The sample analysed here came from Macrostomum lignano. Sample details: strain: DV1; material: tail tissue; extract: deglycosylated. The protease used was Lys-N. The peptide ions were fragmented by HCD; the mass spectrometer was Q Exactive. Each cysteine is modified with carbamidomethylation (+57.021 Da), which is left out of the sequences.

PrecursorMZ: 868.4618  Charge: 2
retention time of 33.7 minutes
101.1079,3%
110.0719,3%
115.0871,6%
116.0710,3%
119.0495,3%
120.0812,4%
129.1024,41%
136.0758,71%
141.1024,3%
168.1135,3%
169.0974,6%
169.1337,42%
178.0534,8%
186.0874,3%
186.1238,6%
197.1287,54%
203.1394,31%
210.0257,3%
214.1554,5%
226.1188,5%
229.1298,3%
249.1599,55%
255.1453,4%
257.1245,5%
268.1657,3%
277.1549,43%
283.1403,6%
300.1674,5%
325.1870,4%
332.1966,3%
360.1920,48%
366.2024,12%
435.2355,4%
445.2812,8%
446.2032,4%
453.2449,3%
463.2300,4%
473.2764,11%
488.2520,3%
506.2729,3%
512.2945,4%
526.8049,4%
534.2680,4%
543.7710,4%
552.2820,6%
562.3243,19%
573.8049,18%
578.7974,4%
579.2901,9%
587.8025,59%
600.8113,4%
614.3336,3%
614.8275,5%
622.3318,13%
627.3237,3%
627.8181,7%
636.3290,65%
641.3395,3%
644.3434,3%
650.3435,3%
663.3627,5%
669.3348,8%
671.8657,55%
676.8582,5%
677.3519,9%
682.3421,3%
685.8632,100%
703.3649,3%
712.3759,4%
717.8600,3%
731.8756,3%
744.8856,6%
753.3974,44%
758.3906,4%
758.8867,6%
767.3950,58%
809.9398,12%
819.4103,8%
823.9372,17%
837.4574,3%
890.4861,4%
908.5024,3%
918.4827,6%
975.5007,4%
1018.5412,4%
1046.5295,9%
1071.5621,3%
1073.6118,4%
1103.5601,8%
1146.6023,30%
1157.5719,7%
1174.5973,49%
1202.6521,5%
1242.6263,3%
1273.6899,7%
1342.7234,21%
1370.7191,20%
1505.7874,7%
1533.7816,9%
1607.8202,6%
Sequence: KGNYAERVGAGAPVYLA
Assignment confidence: 0.99
Next best: none
Calculated mass: 1734.9053 Da; Error: +2.1 ppm; Explained intensity: 76%; Bonds covered: 16 of 16; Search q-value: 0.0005; Specificity: one end was not made by the enzyme
Marked peaks:
203.14,y2
366.20,y3
562.32,y5
1073.61,y11
1202.65,y12
1273.69,y13
1607.82,y16
186.12,b2
300.17,b3
463.23,b4
534.27,b5
819.41,b7
918.48,b8
975.50,b9
488.25,b9++
1046.53,b10
1103.56,b11
552.28,b11++
1174.60,b12
587.80,b12++
636.33,b13++
1370.72,b14
685.86,b14++
1533.78,b15
767.40,b15++
823.94,b16++
168.11,b2-H2O
169.10,b2-NH3
283.14,b3-NH3
446.20,b4-NH3
543.77,b11-NH3++
1157.57,b12-NH3
578.80,b12-H2O++
579.29,b12-NH3++
627.32,b13-H2O++
627.82,b13-NH3++
676.86,b14-H2O++
677.35,b14-NH3++
758.39,b15-H2O++
758.89,b15-NH3++
101.11,a1
435.24,a4
506.27,a5
890.49,a8
1018.54,a10
1146.60,a12
1342.72,a14
1505.79,a15
169.13,int PV-CO
186.09,int GAG
197.13,int PV
226.12,int GAP
249.16,int YL-CO
257.12,int GAGA
268.17,int APV
277.15,int YL
325.19,int GAPV
360.19,int PVY
473.28,int PVYL
136.08,immonium Y